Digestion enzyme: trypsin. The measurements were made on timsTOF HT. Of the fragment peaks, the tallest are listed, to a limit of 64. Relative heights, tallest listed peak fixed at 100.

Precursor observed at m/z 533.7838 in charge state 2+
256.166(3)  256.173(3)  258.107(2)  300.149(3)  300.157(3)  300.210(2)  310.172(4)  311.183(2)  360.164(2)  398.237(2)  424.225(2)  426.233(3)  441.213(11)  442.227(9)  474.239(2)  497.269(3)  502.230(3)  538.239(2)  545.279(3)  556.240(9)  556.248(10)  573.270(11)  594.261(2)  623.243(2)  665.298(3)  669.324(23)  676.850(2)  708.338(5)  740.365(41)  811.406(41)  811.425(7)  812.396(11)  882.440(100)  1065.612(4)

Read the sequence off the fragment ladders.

The precursor, m/z 533.7838 with charge state 2+, has neutral mass 1065.553 Da.

The y series is read from the C-terminus and starts from water plus a proton (19.018):
y2 310.172: +291.154 = a gap that may be K + Y (this step gives no order)
y3 441.213: +131.041 = M
y4 556.240: +115.027 = D
y5 669.324: +113.084 = L/I
y6 740.365: +71.041 = A
y7 811.406: +71.041 = A
y8 882.440: +71.034 = A
Whole peptide (MH+) minus the last y ion: 184.12 = a gap that may be A + L/I (this step gives no order)

b ladder (N-terminus first), start = proton (1.007):
b ion 256.166: +255.159 = a gap that may be R + V (this step gives no order)
b ion 398.237: +142.071 = perhaps A + A

Result: <gap 184.12>AAALDM<gap 291.154>, incomplete where a mass is shown. Leu and Ile weigh the same, so both are written L.

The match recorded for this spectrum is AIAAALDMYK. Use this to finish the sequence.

184.12 = AI (calculated 184.121)
291.154 = YK (calculated 291.158)
The peptide's calculated mass is 1065.553 Da.

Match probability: 99%
Ions assigned: 882.44 y8 | 811.41 y7 | 740.37 y6 | 669.32 y5 | 441.21 y3 | 556.24 y4 | 310.17 y2 | 256.17 b3 | 538.24 y4-H2O | 398.24 b5